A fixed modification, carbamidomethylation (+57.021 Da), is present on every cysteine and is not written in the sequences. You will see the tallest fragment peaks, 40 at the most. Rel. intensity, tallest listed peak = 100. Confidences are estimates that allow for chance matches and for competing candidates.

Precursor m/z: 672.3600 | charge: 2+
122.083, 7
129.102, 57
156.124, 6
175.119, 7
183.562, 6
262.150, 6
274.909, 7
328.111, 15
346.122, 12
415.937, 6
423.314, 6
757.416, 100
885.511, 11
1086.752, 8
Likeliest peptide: ESELKPLVGESR
Conf.: 90%
Modified residues: none
Formula: C57H98N16O21
Calculated mass: 1342.7092 Da
Intensity explained: 59%
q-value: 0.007
Protein's organism: Homo sapiens
Measured neutral mass: 1342.705 Da
Order taken from the database: E1-E3, P6-E10
Peak labels: 175.119 (y1); 262.150 (y2); 757.416 (y7); 885.511 (y8); 346.122 (b3); 328.111 (b3-H2O)

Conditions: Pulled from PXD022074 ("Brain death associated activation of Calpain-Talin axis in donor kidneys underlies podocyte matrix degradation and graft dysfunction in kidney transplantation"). The sample comes from Homo sapiens. Recorded for this sample: run type: fraction series; material: kidney cortex biopsy, pooled; fraction: gel slice 01. Digestion enzyme: trypsin. The instrument used was Q Exactive HF.